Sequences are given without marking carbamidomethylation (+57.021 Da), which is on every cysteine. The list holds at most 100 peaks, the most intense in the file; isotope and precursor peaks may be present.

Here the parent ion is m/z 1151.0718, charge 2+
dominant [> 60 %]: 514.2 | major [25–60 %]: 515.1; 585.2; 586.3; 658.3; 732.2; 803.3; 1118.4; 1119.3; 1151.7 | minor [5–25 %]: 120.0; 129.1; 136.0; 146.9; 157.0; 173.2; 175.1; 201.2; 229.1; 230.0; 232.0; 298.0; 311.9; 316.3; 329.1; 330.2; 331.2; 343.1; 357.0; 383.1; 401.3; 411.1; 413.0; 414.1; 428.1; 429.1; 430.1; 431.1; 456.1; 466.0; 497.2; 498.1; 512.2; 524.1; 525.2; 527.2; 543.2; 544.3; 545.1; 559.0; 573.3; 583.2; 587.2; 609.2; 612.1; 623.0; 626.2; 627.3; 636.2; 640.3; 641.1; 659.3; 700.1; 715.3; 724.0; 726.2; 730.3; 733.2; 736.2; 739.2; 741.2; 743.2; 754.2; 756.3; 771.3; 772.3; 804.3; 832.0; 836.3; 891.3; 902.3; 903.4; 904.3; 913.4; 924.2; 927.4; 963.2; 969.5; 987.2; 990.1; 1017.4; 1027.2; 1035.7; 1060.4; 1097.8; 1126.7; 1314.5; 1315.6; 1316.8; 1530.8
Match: IDTVNDITDPVTDVAFAPNAGR (confidence 0.99)
Modified residues: none | Calculated monoisotopic mass: 2300.1285 Da | Precursor error: +0.3 ppm | Cleavages seen: 17 of 21 | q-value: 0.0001 | Protein match: Nucleoporin seh1 (Nup44A, Q7K2X8) | Residues: 211-232 | Species: Drosophila melanogaster | Neutral mass: 2300.129 Da
Peak labels:
ion	m/z
y1	175.1
y2	232.0
y5	514.2
y6	585.2
y7	732.2
y8	803.3
y9	902.3
y10	1017.4
y11	1118.4
y12++	609.2
y13	1314.5
y15	1530.8
b2	229.1
b3	330.2
b4	429.1
b5	543.2
b6	658.3
b7	771.3
b9	987.2
y1-H2O	157.0
y5-NH3	497.2
b4-H2O	411.1
b6-H2O	640.3
b7-NH3	754.2
a2	201.2
a7	743.2
immonium F	120.0
b6 iso1	659.3
y7 iso1	733.2
b7 iso1	772.3
y8 iso1	804.3
y9 iso1	903.4
y13 iso1	1315.6

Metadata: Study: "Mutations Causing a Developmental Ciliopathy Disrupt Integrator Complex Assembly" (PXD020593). Species listed for the study: Drosophila melanogaster and Homo sapiens. Recorded for this sample: strain: S2. Cleaved with trypsin. The measurements were made on Orbitrap Fusion. The fragment scans are low resolution (about ±0.5 m/z).